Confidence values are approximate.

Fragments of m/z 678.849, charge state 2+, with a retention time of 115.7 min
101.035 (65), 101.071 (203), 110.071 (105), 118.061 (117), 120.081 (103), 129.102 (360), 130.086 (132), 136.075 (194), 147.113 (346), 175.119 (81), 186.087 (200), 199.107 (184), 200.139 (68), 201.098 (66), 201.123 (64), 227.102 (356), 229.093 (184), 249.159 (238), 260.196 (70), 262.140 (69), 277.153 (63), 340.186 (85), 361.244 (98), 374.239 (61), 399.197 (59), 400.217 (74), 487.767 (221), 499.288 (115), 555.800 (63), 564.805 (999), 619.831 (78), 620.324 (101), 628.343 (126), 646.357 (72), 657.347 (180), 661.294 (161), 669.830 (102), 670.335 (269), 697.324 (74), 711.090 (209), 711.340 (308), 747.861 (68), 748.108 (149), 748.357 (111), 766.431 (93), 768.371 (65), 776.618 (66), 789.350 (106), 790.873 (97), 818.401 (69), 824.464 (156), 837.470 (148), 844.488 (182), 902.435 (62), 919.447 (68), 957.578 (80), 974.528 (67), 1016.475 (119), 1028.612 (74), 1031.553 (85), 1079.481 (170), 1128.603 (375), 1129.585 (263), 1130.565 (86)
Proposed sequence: (carb)-GQPGHAYLETLK
Estimated probability: 99%
Competing matches: none found
Modifications: carbamylation on the N-terminus; Chemical formula: C60H93N17O19; Calculated monoisotopic mass: 1355.6834 Da; Share of listed intensity explained: 51%; Backbone bonds with an ion: 9 of 11; Precursor neutral mass: 1355.683 Da
Labelled peaks:
  101.035 b1
  101.071 imm. Q
  110.071 imm. H
  129.102 y1-H2O
  130.086 y1-NH3
  136.075 imm. Y
  147.113 y1
  201.098 a2
  229.093 b2
  249.159 YL-CO internal
  260.196 y2
  277.153 YL internal
  361.244 y3
  487.767 y8++
  555.800 y10-H2O++
  564.805 y10++
  619.831 y11-H2O++
  620.324 y11-NH3++
  670.335 p-NH3++
  766.431 y6
  837.470 y7
  974.528 y8
  1031.553 y9
  1079.481 b10-H2O
  1128.603 y10
Probably mixed in: LSQALGNVTVVQK/2 at m/z 678.89, with b2 201.123, y3 374.239, b4 400.217, y8 844.488, y10 1028.612

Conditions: Organism(s): Homo sapiens. Sample details: material: cell line; strain: 59M. Proteins were proteolysed with trypsin. Which fragmentation method? HCD.